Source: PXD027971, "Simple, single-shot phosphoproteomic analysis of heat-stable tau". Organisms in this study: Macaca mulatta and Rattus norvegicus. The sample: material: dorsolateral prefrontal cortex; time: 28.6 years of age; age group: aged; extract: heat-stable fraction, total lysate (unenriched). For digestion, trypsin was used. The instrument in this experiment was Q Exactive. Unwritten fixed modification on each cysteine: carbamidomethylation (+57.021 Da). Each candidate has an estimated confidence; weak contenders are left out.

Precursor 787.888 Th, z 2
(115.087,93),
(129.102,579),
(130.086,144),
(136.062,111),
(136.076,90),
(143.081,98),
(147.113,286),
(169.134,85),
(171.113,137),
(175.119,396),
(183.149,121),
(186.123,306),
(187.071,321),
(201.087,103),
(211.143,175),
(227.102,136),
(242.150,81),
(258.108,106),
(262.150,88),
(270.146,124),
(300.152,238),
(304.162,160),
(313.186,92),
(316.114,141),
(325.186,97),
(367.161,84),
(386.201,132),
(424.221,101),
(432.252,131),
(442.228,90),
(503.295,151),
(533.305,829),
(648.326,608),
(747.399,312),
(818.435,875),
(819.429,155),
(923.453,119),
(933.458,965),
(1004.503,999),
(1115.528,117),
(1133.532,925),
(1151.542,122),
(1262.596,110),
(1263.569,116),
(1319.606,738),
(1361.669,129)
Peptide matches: {"AALGEEADAVDTGISR": 0.99}
Elemental formula: C64H107N19O27; Measured neutral mass: 1573.761 Da; Residues whose order the peaks leave open: G13-I14
Interpreted peaks: 175.119 [y_1], 262.150 [y_2], 432.252 [y_4], 533.305 [y_5], 648.326 [y_6], 747.399 [y_7], 818.435 [y_8], 933.458 [y_9], 1004.503 [y_10], 1133.532 [y_11], 1262.596 [y_12], 1319.606 [y_13], 143.081 [b_2], 313.186 [b_4], 442.228 [b_5], 1115.528 [y_11-18], 424.221 [b_5-18], 115.087 [a_2], 171.113 [internal-LG], 187.071 [internal-GE], 201.087 [internal-EA], 242.150 [internal-ALG], 258.108 [internal-ADA], 300.152 [internal-LGE], 316.114 [internal-GEE]